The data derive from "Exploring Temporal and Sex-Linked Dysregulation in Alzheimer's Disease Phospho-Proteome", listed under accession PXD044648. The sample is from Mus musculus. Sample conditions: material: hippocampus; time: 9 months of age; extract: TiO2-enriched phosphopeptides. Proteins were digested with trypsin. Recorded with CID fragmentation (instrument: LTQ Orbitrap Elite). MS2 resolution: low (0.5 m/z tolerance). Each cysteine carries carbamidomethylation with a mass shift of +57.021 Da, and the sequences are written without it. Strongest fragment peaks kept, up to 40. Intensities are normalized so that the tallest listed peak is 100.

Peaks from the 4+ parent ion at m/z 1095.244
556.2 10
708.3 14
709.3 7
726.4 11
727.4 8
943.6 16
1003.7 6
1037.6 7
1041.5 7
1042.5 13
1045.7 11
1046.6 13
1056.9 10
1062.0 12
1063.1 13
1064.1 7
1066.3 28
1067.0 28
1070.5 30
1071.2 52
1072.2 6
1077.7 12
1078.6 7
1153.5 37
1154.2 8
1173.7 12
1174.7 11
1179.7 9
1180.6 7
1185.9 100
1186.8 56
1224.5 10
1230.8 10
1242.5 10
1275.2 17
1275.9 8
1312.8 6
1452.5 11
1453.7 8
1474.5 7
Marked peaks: 1275.2 (y34+++), 1312.8 (y35+++ +I), 556.2 (b5), 1066.3 (b20-H2O++ or y19-H3PO4++), 1224.5 (y11-H3PO4 or b23-H2O++), 1071.2 (precursor-H3PO4++++)
Hits:
- TPEDISTPPEGTKPCLQTPVTSERGS[Phospho]PIVQEPEEAS[Phospho]EPK (prob. 0.15)
- TPEDISTPPEGTKPCLQT[Phospho]PVTSERGSPIVQEPEEAS[Phospho]EPK (prob. 0.10)
- TPEDISTPPEGTKPCLQTPVTS[Phospho]ERGSPIVQEPEEAS[Phospho]EPK (prob. 0.05)
Observed mass: 4376.947 Da